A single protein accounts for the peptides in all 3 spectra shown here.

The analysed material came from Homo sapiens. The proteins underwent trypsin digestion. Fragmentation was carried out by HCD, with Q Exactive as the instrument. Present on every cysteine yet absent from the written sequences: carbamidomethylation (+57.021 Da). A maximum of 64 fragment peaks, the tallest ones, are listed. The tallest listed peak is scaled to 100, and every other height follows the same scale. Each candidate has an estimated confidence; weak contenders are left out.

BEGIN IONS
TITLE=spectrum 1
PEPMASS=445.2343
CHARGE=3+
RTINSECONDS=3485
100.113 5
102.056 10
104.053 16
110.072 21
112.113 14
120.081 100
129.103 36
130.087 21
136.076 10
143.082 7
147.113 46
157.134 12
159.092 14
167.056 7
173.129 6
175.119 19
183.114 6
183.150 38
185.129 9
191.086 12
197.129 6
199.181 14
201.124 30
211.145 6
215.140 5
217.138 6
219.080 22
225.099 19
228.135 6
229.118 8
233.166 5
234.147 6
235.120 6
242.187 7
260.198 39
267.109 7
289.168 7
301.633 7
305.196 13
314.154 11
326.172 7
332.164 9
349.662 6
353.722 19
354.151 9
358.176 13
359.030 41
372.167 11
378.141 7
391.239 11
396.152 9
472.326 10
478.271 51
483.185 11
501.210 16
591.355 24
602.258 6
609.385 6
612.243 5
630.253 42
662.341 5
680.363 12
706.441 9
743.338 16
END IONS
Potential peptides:
* FSHEEILSMLK [almost certain]
Peak annotations: 102.06 E immonium; 104.05 M immonium; 110.07 H immonium; 120.08 F immonium; 129.10 y1-H2O; 130.09 y1-NH3; 147.11 y1; 173.13 internal-LS-CO; 183.11 internal-LS-H2O; 191.09 internal-SM-CO; 201.12 internal-LS; 219.08 internal-SM; 225.10 internal-SH; 242.19 y2-H2O; 260.20 y2; 267.11 internal-HE; 314.15 internal-LSM-H2O; 332.16 internal-LSM; 372.17 b3; 378.14 internal-HEE-H2O; 391.24 y3; 396.15 internal-HEE; 478.27 y4; 483.19 internal-SHEE; 501.21 b4; 591.36 y5; 602.26 a5; 612.24 b5-H2O; 630.25 b5; 743.34 b6

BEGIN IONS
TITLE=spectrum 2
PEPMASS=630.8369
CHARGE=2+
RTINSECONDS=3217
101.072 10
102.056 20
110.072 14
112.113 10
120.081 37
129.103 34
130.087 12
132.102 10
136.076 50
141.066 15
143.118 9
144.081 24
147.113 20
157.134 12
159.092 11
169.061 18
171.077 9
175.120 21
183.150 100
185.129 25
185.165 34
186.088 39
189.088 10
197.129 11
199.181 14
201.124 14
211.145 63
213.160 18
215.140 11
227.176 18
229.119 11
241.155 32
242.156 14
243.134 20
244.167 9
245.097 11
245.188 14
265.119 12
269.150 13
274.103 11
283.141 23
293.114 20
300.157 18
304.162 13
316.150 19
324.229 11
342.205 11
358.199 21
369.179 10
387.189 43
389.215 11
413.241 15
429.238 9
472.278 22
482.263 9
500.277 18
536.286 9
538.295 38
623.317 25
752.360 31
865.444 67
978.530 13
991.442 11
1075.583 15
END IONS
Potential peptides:
* ANPILESFGNAK [almost certain]
Peak annotations: 102.06 E immonium; 120.08 F immonium; 129.10 y1-H2O; 130.09 y1-NH3; 147.11 y1; 169.06 b2-NH3; 186.09 b2; 201.12 y2-NH3; 283.14 b3; 324.23 internal-PIL; 389.22 y4; 536.29 y5; 538.30 y10^2; 623.32 y6; 752.36 y7; 865.44 y8; 978.53 y9; 1075.58 y10

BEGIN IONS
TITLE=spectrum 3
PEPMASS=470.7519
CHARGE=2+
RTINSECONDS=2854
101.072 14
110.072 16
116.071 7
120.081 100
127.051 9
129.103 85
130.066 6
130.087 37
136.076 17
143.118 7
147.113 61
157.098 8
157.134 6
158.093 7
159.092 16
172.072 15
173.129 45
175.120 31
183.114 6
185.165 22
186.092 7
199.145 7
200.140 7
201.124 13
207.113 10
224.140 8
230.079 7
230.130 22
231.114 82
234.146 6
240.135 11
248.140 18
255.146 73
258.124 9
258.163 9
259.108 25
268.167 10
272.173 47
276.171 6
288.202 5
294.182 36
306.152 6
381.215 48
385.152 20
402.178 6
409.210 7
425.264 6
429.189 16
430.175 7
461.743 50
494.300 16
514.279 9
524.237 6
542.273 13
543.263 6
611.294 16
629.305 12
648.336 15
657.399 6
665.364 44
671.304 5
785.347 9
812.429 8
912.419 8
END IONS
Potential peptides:
* QFGNISFK [almost certain]
Peak annotations: 101.07 a1; 120.08 F immonium; 129.10 y1-H2O; 130.09 y1-NH3; 147.11 y1; 172.07 internal-GN; 173.13 internal-IS-CO; 183.11 internal-IS-H2O; 201.12 internal-IS; 248.14 a2; 258.12 b2-H2O; 259.11 b2-NH3; 276.17 y2-H2O; 294.18 y2; 381.22 y3; 429.19 b4-H2O; 430.18 b4-NH3; 461.74 parent-H2O^2; 494.30 y4; 542.27 b5-H2O; 543.26 b5-NH3; 629.31 b6-H2O; 648.34 y6-NH3; 665.36 y6; 812.43 y7

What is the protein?
Myosin-10 (MYH10, P35580).